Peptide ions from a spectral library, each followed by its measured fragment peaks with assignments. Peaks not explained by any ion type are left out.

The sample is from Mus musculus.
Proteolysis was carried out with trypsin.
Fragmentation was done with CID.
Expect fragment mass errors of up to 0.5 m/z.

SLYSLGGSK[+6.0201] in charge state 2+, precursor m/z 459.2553
173.11 332 a2
201.09 270 b2
354.26 71 y4
359.35 54 y7(2+)
364.18 76 b3
365.07 23 b3 isotope
451.23 16 b4
467.29 32 y5
546.27 24 b5-H2O
554.33 168 y6
555.27 36 y6 isotope
699.35 15 y7-H2O
717.35 999 y7
718.37 287 y7 isotope
Conf.: very high, 99%